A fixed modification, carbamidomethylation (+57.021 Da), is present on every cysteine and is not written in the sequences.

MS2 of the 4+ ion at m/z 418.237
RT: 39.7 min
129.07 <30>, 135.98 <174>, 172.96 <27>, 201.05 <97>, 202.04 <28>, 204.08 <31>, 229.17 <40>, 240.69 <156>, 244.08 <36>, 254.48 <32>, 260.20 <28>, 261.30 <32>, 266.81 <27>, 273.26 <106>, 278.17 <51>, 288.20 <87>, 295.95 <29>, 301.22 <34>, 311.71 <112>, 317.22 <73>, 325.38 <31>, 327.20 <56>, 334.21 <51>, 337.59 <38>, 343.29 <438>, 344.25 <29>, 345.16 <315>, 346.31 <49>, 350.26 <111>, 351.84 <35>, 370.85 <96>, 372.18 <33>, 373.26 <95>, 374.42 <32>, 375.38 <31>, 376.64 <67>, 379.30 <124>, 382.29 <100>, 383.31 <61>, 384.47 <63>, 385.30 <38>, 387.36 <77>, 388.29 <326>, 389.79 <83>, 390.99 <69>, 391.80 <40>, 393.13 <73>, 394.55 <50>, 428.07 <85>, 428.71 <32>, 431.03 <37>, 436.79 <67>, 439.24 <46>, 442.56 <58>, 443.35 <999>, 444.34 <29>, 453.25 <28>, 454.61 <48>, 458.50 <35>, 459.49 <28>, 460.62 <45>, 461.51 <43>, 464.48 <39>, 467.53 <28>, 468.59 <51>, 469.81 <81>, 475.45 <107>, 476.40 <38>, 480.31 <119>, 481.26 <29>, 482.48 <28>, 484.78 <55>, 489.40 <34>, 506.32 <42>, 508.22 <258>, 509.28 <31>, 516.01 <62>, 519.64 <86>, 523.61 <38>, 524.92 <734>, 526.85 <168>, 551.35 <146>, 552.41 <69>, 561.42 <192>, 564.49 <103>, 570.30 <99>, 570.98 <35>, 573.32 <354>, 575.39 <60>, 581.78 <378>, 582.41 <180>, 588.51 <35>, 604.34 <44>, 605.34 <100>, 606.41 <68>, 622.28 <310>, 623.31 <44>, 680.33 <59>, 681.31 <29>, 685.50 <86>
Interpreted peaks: 475.45 y4, 685.50 y6, 343.29 y6++, 443.35 y8++, 524.92 y9++, 581.78 y10++, 388.29 y10+++, 244.08 b2, 345.16 b3, 508.22 b4, 622.28 b5, 311.71 b5++, 570.30 y5-H2O, 605.34 b5-NH3, 135.98 Imm-Y, 476.40 y4 13C, 509.28 b4 13C, 623.31 b5 13C
Assignment: RSTYNYSLPITVKK [99%]
Chemical formula: C76H124N20O22 | Bonds covered: 7 of 13 | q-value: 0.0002 | Taxon: Homo sapiens | Precursor neutral mass: 1668.919 Da | Residues whose order the peaks leave open: R1-S2, S7-L8, P9-I10, T11-K14

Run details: The sample under study is from Homo sapiens. The proteins were cleaved with trypsin. Instrument used: LTQ Orbitrap Velos. Fragmentation used: CID. MS2 resolution: low (0.5 m/z tolerance).